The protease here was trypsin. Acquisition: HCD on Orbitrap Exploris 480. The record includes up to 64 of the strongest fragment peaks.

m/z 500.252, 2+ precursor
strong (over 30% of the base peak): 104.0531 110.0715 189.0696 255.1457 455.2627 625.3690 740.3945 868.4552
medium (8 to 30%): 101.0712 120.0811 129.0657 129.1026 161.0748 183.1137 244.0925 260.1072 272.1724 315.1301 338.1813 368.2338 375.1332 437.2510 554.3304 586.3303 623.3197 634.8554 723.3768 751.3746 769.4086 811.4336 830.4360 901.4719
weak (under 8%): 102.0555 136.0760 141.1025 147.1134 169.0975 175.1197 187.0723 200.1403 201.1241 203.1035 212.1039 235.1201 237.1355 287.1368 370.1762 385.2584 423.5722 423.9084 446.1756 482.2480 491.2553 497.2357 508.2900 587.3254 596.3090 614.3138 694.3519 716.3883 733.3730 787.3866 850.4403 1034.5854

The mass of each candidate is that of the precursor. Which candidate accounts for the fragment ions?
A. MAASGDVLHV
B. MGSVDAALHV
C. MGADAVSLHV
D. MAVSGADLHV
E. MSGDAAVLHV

C
The counts of b and y ions that match are 3 for A, 5 for B, 12 for C, 3 for D and 3 for E.

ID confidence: near certain, 99%
What each peak is:
mz,ion
255.15,y2
368.23,y3
455.26,y4
554.33,y5
625.37,y6
740.39,y7
811.43,y8
868.46,y9
189.07,b2
260.11,b3
375.13,b4
446.18,b5
237.14,y2-18
437.25,y4-18
850.44,y9-18
161.07,a2
101.07,int GA-28
129.07,int GA
183.11,int SL-18
187.07,int AD
201.12,int SL
244.09,int GAD
315.13,int GADA
338.18,int SLH
104.05,imm. M
110.07,imm. H